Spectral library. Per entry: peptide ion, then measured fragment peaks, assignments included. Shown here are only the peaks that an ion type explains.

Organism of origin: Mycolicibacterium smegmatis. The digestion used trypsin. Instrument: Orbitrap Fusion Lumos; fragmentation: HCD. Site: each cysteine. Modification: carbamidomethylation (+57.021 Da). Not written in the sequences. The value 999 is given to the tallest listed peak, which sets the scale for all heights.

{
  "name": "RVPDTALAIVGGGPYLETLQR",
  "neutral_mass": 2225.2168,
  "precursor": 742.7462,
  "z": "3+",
  "mass": [233.128,261.123,377.215,412.733,510.278,517.305,640.337,646.348,753.423,759.432,824.458,922.503,937.542,1019.544,1076.571,1133.592,1134.591,1150.648,1190.610,1207.677,1208.677],
  "height": [110,83,361,533,213,102,197,230,223,299,999,107,533,343,187,223,255,106,640,136,141],
  "ann": ["internal PY-CO","internal PY","b_7++","b_8++","y_8++","y_4+","b_6+","y_5+","b_7+","y_6+","b_8+","y_7+","b_9+","y_8+","y_9+","y_10+","y_10+ isotope","b_12+","y_11+","b_13+","b_13+ isotope"]
}
Reliability: 99%